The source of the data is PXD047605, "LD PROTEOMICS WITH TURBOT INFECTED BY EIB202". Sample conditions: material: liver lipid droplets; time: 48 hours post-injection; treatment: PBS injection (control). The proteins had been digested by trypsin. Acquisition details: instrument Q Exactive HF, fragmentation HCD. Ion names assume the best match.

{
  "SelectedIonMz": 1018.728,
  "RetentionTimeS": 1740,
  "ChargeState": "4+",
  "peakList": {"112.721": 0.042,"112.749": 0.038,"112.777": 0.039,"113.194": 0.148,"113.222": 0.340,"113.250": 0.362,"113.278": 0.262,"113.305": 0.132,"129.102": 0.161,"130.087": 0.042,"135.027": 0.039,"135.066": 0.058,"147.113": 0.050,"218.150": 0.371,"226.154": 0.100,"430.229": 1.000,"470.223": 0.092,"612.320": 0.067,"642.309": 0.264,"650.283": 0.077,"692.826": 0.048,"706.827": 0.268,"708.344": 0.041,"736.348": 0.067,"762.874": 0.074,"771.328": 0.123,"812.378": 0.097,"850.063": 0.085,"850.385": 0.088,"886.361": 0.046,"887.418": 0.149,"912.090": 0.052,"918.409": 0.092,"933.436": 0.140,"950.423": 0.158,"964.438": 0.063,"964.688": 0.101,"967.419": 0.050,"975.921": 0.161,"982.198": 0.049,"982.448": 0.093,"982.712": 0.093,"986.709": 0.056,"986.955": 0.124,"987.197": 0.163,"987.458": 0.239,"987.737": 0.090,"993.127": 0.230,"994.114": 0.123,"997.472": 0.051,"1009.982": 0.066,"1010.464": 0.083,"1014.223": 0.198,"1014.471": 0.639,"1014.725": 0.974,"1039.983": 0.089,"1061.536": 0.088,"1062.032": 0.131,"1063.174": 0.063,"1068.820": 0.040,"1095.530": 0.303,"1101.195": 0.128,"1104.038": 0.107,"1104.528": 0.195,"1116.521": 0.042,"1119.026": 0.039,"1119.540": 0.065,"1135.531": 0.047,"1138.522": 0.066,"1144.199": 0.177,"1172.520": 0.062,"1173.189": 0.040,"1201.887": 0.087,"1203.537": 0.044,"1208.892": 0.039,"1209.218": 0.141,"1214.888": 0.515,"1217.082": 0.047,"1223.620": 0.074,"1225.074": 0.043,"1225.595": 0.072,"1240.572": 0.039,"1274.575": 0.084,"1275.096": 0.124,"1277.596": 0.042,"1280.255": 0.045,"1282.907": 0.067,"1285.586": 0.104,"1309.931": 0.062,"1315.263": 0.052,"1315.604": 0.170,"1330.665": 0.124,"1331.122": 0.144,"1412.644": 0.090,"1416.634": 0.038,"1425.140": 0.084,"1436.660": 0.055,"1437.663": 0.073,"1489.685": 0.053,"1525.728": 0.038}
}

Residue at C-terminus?
K, that is, lysine.

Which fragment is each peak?
m/z 147.113: y1 +K
m/z 218.150: y2 +A
m/z 430.229: y4 +PD
m/z 642.309: y6 +PD
m/z 1095.530: y10
m/z 1223.620: y11 +K
m/z 612.320: y11^2+
m/z 762.874: y13^2+ +WD
m/z 933.436: y16^2+ +PED
m/z 997.472: y17^2+ +K
m/z 1061.536: y18^2+ +K
m/z 1119.026: y19^2+ +D
m/z 1225.074: y21^2+ +PD
m/z 887.418: y23^3+ +PN
m/z 1101.195: y28^3+
m/z 1282.907: y32^3+
m/z 1315.263: y33^3+ +P
m/z 226.154: b2 +KP
m/z 470.223: b4 +ED
m/z 771.328: b6 +WD
m/z 886.361: b7 +D
m/z 650.283: b10^2+ +REQ
m/z 1412.644: b11 +I
m/z 706.827: b11^2+
m/z 812.378: b13^2+ +PN
m/z 918.409: b15^2+ +PD
m/z 975.921: b16^2+ +D
m/z 1039.983: b17^2+ +K
m/z 1104.038: b18^2+ +K
m/z 736.348: b18^3+
m/z 1217.082: b20^2+ +PE
m/z 1274.575: b21^2+ +D
m/z 850.063: b21^3+
m/z 912.090: b22^3+ +W
m/z 1425.140: b23^2+ +D
m/z 950.423: b23^3+
m/z 993.127: b24^3+ +K
m/z 1144.199: b28^3+
m/z 1214.888: b30^3+ +PD
m/z 1285.586: b32^3+ +PD
m/z 129.102: y1-18
m/z 130.087: y1-17
m/z 967.419: b16-17^2+
m/z 1416.634: b23-17^2+
m/z 1014.223: precursor-18^4+
m/z 1014.471: precursor-17^4+
m/z 1014.725: precursor-17^4+ iso1
m/z 1062.032: y18^2+ iso1
m/z 1315.604: y33^3+ iso1

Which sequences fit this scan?
KPEDWDDREQIPNPDDKKPEDWDKPENIPDPDAK (99%)